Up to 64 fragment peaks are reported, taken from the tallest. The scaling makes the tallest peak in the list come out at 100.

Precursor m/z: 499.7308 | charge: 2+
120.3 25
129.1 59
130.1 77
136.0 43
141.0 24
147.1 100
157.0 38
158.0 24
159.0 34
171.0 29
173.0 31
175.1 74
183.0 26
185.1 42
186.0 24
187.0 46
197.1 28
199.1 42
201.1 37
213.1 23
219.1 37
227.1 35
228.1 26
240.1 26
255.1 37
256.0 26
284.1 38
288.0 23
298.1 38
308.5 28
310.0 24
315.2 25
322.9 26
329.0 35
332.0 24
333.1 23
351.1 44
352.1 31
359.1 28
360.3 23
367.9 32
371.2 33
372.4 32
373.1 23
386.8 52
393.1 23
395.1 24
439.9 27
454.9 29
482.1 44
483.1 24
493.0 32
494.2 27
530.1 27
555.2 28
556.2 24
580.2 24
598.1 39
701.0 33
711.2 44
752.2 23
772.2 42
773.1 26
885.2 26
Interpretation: LLAAC[Carbamidomethyl]S[Phospho]QR - very likely, 95%
Theoretical neutral mass: 997.4416 Da | Precursor error: +5.4 ppm | Share of listed intensity explained: 19% | Bond coverage: 4 of 7 | Protein's organism: Mus musculus | Order not shown by the fragments: A4-Q7
Annotation: {"157.0": "y1-H2O", "175.1": "y1", "199.1": "a2", "227.1": "b2", "298.1": "b3", "386.8": "y6++", "701.0": "y5", "772.2": "y6", "773.1": "y6 iso1", "885.2": "y7"}

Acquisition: Organism(s): Mus musculus. Analysis was carried out on Orbitrap Fusion Lumos. Fragments were measured at unit resolution, so match them within 0.5 m/z.